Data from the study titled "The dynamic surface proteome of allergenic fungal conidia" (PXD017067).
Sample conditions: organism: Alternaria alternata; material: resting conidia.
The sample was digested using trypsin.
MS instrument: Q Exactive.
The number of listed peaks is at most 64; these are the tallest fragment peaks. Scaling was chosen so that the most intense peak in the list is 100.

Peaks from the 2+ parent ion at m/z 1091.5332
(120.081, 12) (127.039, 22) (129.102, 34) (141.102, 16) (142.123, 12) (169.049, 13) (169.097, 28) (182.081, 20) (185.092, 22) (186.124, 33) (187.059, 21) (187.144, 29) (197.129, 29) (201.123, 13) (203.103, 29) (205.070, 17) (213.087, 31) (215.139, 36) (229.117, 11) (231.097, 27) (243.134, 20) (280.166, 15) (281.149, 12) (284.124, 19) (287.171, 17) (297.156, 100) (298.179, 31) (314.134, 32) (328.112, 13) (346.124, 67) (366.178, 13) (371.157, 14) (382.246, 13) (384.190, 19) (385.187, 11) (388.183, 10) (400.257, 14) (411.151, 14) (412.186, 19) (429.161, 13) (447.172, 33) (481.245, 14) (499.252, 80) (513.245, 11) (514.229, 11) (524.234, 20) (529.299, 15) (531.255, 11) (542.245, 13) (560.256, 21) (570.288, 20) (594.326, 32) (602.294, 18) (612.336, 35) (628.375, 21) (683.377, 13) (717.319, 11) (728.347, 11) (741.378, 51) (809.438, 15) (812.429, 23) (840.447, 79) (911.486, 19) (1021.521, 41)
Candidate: ITTEDPAQSFAPDTGKIEVY
Estimated probability: 90%
Not ruled out: none
Molecular formula: C97H148N22O35; Calculated mass: 2181.0477 Da; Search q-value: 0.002; Neutral mass: 2181.052 Da; Order taken from the database: I1-T2, T3-D5, P6-A7, Q8-A11, P12-D13, T14-E18
Peaks accounted for: y_1 182.081; y_2 281.149; y_7 809.438; y_9 1021.521; b_2 215.139; b_5 560.256; b_7 728.347; b_2-H2O 197.129; b_3-H2O 298.179; b_5-H2O 542.245; a_2 187.144; imm F 120.081